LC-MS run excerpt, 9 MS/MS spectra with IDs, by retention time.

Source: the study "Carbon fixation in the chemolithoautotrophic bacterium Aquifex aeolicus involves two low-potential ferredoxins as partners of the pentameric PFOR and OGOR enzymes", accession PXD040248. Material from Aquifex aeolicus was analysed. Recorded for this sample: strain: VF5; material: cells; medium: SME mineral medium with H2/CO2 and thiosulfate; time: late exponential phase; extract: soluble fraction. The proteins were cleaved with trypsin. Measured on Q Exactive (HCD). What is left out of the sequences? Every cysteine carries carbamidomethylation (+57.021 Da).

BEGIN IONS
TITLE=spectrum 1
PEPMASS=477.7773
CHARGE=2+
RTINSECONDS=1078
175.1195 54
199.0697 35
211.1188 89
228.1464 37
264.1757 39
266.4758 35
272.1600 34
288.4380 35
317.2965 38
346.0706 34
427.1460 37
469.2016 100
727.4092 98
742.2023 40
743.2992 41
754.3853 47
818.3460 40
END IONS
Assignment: ARPGGVLER 90%
Molecular formula: C40H71N15O12; Precursor error: -0.6 ppm; Share of listed intensity explained: 33%; Cleavages seen: 2 of 8; Neutral mass: 953.540 Da
What each peak is:
- 175.12: y1
- 727.41: y7
- 228.15: b2
- 211.12: b2-NH3

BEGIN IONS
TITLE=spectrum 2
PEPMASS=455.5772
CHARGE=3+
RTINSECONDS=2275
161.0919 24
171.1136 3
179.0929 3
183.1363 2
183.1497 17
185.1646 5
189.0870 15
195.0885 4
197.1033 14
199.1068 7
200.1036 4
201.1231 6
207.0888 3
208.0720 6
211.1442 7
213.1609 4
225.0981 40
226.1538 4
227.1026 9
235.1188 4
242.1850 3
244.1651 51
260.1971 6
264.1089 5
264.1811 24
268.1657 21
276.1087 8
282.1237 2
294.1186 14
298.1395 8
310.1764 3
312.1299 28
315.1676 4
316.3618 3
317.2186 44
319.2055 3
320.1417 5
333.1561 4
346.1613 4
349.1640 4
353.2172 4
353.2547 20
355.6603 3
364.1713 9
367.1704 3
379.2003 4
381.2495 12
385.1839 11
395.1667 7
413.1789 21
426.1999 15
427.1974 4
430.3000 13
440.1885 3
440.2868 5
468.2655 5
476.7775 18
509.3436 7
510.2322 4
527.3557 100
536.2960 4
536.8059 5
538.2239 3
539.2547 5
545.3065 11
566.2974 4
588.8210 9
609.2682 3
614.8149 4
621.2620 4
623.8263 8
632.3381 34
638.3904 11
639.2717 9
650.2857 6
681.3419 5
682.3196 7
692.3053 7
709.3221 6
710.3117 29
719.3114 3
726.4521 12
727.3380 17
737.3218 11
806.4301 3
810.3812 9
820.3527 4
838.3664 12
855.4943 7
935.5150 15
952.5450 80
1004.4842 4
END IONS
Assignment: TSSHPEAQPIGLK 99%
Molecular formula: C59H97N17O20; Precursor error: +0.1 ppm; Share of listed intensity explained: 74%; Cleavages seen: 11 of 12; Neutral mass: 1363.710 Da
What each peak is:
- 260.20: y2
- 317.22: y3
- 430.30: y4
- 527.36: y5
- 264.18: y5²⁺
- 726.45: y7
- 855.49: y8
- 952.55: y9
- 476.78: y9²⁺
- 545.31: y10²⁺
- 588.82: y11²⁺
- 632.34: y12²⁺
- 189.09: b2
- 413.18: b4
- 510.23: b5
- 639.27: b6
- 320.14: b6²⁺
- 710.31: b7
- 355.66: b7²⁺
- 838.37: b8
- 242.19: y2-H2O
- 638.39: y6-NH3
- 935.52: y9-NH3
- 468.27: y9-NH3²⁺
- 536.30: y10-H2O²⁺
- 623.83: y12-NH3²⁺
- 395.17: b4-H2O
- 621.26: b6-H2O
- 692.31: b7-H2O
- 820.35: b8-H2O
- 161.09: a2
- 385.18: a4
- 682.32: a7
- 171.11: internal IG
- 183.15: internal PI-CO
- 197.10: internal SH-CO
- 199.11: internal PE-CO
- 200.10: internal AQ
- 207.09: internal SH-H2O
- 211.14: internal PI
- 225.10: internal SH
- 227.10: internal PE
- 235.12: internal HP
- 268.17: internal PIG
- 294.12: internal SSH-H2O
- 298.14: internal PEA
- 312.13: internal SSH
- 381.25: internal PIGL
- 426.20: internal PEAQ

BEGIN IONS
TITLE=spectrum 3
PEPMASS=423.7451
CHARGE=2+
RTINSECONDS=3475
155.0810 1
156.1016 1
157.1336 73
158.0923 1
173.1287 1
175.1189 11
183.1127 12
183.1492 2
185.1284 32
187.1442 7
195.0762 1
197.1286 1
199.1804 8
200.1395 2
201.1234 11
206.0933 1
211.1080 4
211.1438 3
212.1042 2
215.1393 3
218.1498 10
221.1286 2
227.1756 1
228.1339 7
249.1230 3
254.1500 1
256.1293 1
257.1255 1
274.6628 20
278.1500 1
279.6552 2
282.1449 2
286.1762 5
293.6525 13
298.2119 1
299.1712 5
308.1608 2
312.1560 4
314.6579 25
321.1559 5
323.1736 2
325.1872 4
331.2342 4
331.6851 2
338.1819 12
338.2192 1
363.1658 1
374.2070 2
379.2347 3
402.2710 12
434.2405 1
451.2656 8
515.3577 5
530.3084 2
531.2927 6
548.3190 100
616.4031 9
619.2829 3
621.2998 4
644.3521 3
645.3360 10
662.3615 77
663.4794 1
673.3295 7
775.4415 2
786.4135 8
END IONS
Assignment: ALNPLYR 99%
Molecular formula: C39H63N11O10; Precursor error: -0.3 ppm; Share of listed intensity explained: 68%; Cleavages seen: 6 of 6; Neutral mass: 845.476 Da
What each peak is:
- 175.12: y1
- 338.18: y2
- 451.27: y3
- 548.32: y4
- 274.66: y4²⁺
- 662.36: y5
- 331.69: y5²⁺
- 775.44: y6
- 185.13: b2
- 299.17: b3
- 158.09: y1-NH3
- 321.16: y2-NH3
- 434.24: y3-NH3
- 530.31: y4-H2O
- 531.29: y4-NH3
- 645.34: y5-NH3
- 323.17: y5-NH3²⁺
- 282.14: b3-NH3
- 157.13: a2
- 183.15: internal PL-CO
- 200.14: internal LN-CO
- 211.14: internal PL
- 212.10: internal NP
- 228.13: internal LN
- 325.19: internal LNP
- 374.21: internal PLY
Looks chimeric with: EVTLAIAK, charge 2, m/z 422.76; its peaks: y2 218.15, y3 331.23, y4 402.27, y5 515.36, y6 616.40

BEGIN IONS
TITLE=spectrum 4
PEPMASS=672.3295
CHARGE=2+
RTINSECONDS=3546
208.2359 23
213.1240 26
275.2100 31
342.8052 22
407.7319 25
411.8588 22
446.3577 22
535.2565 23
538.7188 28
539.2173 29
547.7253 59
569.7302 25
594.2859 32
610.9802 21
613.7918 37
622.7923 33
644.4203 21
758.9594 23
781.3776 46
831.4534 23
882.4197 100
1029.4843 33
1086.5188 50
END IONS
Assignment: VGTGFTEDDFKK 99%
Molecular formula: C60H90N14O21; Precursor error: +2.9 ppm; Share of listed intensity explained: 51%; Cleavages seen: 7 of 11; Neutral mass: 1342.644 Da
What each peak is:
- 275.21: y2
- 781.38: y6
- 882.42: y7
- 1029.48: y8
- 1086.52: y9
- 594.29: y10²⁺
- 622.79: y11²⁺
- 535.26: y9-NH3²⁺
- 613.79: y11-H2O²⁺

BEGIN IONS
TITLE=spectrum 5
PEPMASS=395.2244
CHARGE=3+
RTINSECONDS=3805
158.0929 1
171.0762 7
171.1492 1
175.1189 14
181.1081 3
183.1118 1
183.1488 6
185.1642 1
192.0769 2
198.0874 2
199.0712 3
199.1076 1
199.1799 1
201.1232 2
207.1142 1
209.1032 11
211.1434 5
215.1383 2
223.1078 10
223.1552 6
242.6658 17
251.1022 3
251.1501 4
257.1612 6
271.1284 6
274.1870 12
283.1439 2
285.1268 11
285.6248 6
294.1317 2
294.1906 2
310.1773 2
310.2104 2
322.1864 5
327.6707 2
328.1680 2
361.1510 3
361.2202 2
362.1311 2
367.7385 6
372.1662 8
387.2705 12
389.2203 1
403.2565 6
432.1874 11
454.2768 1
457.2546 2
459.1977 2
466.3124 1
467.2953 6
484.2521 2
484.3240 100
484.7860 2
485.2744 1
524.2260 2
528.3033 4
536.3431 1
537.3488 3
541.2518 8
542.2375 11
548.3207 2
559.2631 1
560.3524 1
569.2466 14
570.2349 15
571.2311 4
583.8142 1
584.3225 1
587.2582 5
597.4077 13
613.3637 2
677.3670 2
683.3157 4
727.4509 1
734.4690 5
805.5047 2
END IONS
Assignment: QSYAHIPIVR 99%
Molecular formula: C54H86N16O14; Precursor error: +0.4 ppm; Share of listed intensity explained: 80%; Cleavages seen: 9 of 9; Neutral mass: 1182.651 Da
What each peak is:
- 175.12: y1
- 274.19: y2
- 387.27: y3
- 484.32: y4
- 242.67: y4²⁺
- 597.41: y5
- 734.47: y6
- 367.74: y6²⁺
- 805.50: y7
- 403.26: y7²⁺
- 484.79: y8²⁺
- 528.30: y9²⁺
- 587.26: b5
- 294.13: b5²⁺
- 158.09: y1-NH3
- 257.16: y2-NH3
- 466.31: y4-H2O
- 467.30: y4-NH3
- 198.09: b2-H2O
- 199.07: b2-NH3
- 361.15: b3-H2O
- 362.13: b3-NH3
- 432.19: b4-H2O
- 569.25: b5-H2O
- 570.23: b5-NH3
- 285.13: b5-H2O²⁺
- 683.32: b6-NH3
- 559.26: a5
- 389.22: precursor-H2O³⁺
- 181.11: internal AH-CO
- 183.15: internal IP-CO
- 209.10: internal AH
- 211.14: internal IP
- 223.11: internal SY-CO
- 223.16: internal HI-CO
- 251.10: internal SY
- 251.15: internal HI
- 310.21: internal PIV
- 322.19: internal AHI
- 372.17: internal YAH
- 459.20: internal SYAH

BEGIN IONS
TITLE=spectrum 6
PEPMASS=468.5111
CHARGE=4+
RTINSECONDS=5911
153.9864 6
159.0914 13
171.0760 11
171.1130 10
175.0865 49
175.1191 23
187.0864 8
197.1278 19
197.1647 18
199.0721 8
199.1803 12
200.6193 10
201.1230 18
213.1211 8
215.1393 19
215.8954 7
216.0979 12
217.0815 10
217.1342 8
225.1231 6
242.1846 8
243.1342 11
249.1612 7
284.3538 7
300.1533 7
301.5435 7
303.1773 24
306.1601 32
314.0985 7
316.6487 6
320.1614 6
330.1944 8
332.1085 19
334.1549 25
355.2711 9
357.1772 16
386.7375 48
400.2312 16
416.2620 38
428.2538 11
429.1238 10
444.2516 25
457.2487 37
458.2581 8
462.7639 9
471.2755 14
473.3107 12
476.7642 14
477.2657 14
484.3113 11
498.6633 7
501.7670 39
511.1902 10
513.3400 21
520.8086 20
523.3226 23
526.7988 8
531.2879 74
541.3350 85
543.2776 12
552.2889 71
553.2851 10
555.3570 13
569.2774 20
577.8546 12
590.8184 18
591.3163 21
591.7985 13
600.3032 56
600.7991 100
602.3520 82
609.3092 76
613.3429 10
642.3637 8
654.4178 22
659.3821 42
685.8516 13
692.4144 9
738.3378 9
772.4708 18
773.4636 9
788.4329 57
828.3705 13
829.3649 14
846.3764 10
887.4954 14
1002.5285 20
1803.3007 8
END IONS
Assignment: KILEGLNTDDLKDLQR 99%
Molecular formula: C80H139N23O28; Precursor error: -0.4 ppm; Share of listed intensity explained: 56%; Cleavages seen: 14 of 15; Neutral mass: 1870.015 Da
What each peak is:
- 175.12: y1
- 303.18: y2
- 416.26: y3
- 531.29: y4
- 659.38: y5
- 330.19: y5²⁺
- 772.47: y6
- 386.74: y6²⁺
- 887.50: y7
- 444.25: y7²⁺
- 1002.53: y8
- 501.77: y8²⁺
- 552.29: y9²⁺
- 609.31: y10²⁺
- 242.18: b2
- 355.27: b3
- 484.31: b4
- 541.34: b5
- 654.42: b6
- 642.36: y5-NH3
- 543.28: y9-H2O²⁺
- 600.30: y10-H2O²⁺
- 600.80: y10-NH3²⁺
- 685.85: y12-NH3²⁺
- 523.32: b5-H2O
- 513.34: a5
- 171.11: internal GL
- 199.07: internal TD-H2O
- 215.14: internal LE-CO
- 216.10: internal NT
- 217.08: internal TD
- 225.12: internal LE-H2O
- 243.13: internal LE
- 300.15: internal LEG
- 314.10: internal TDD-H2O
- 332.11: internal TDD
- 357.18: internal DLQ

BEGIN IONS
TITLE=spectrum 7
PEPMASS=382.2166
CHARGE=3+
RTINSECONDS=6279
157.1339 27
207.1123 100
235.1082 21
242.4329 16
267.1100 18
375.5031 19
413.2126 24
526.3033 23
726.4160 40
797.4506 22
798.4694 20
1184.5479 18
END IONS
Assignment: SFLASILHEK 99%
Molecular formula: C53H85N13O15; Precursor error: -0.7 ppm; Share of listed intensity explained: 71%; Cleavages seen: 5 of 9; Neutral mass: 1143.628 Da
What each peak is:
- 413.21: y3
- 207.11: y3²⁺
- 526.30: y4
- 726.42: y6
- 797.45: y7
- 235.11: b2
- 267.11: internal HE

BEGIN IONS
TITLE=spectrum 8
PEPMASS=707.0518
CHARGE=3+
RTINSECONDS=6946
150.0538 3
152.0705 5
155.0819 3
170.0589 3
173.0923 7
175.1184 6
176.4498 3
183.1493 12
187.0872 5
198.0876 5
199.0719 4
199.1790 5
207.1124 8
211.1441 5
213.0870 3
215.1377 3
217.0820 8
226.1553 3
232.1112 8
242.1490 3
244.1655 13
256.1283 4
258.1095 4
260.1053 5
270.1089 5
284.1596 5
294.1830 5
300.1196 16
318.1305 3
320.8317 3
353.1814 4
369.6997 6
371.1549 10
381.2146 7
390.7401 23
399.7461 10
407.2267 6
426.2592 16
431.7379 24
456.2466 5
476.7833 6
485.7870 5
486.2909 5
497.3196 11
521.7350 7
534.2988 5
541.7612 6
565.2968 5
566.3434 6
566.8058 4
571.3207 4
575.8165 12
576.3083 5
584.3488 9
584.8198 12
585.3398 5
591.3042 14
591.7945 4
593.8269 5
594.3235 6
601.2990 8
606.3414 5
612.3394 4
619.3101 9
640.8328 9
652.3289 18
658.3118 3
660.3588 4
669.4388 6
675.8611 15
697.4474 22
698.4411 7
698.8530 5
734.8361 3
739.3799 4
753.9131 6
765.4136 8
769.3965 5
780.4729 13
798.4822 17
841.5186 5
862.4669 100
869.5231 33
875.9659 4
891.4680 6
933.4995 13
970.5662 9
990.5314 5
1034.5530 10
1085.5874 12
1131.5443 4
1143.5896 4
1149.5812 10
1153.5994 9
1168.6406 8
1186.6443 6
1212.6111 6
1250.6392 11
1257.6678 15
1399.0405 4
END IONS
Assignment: RGGILSLTATDTAPLSGTYPK 99%
Molecular formula: C93H155N25O31; Precursor error: +0.7 ppm; Share of listed intensity explained: 62%; Cleavages seen: 13 of 20; Neutral mass: 2118.134 Da
What each peak is:
- 244.17: y2
- 407.23: y3
- 565.30: y5
- 652.33: y6
- 765.41: y7
- 862.47: y8
- 431.74: y8²⁺
- 933.50: y9
- 1034.55: y10
- 1149.58: y11
- 1250.64: y12
- 497.32: b5
- 584.35: b6
- 798.48: b8
- 399.75: b8²⁺
- 869.52: b9
- 970.57: b10
- 485.79: b10²⁺
- 1085.59: b11
- 1186.64: b12
- 593.83: b12²⁺
- 1257.67: b13
- 226.16: y2-H2O
- 566.34: b6-H2O
- 780.47: b8-H2O
- 390.74: b8-H2O²⁺
- 426.26: b9-H2O²⁺
- 476.78: b10-H2O²⁺
- 534.30: b11-H2O²⁺
- 1168.64: b12-H2O
- 584.82: b12-H2O²⁺
- 155.08: internal TA-H2O
- 173.09: internal TA
- 183.15: internal PL-CO
- 199.07: internal TD-H2O
- 211.14: internal PL
- 215.14: internal LT
- 217.08: internal TD
- 300.12: internal TDT-H2O
- 318.13: internal TDT
- 456.25: internal PLSGT
- 619.31: internal PLSGTY
- 486.29: b10²⁺ M+1
- 594.32: b12²⁺ M+1

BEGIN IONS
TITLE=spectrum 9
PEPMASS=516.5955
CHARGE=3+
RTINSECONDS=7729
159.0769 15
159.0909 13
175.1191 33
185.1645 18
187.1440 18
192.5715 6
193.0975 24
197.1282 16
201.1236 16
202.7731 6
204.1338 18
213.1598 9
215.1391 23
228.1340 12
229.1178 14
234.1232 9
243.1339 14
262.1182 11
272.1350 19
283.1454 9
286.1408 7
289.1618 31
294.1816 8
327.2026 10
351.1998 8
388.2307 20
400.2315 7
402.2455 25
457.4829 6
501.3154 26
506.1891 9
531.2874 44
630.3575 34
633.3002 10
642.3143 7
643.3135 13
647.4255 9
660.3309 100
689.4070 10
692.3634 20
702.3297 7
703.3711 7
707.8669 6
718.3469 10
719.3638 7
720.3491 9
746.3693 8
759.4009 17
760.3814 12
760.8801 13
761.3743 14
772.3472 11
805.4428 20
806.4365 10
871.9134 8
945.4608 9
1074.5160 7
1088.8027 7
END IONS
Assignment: VLNFEDAVEEINR 99%
Molecular formula: C67H106N18O24; Precursor error: +1.2 ppm; Share of listed intensity explained: 52%; Cleavages seen: 11 of 12; Neutral mass: 1546.765 Da
What each peak is:
- 175.12: y1
- 289.16: y2
- 402.25: y3
- 531.29: y4
- 660.33: y5
- 759.40: y6
- 945.46: y8
- 1074.52: y9
- 213.16: b2
- 327.20: b3
- 718.35: b6
- 272.14: y2-NH3
- 642.31: y5-H2O
- 772.35: b7-NH3
- 185.16: a2
- 201.12: internal VE-CO
- 215.14: internal EI-CO
- 228.13: internal LN
- 229.12: internal VE
- 234.12: internal NF-CO
- 243.13: internal EI
- 262.12: internal NF
- 286.14: internal DAV
- 506.19: internal NFED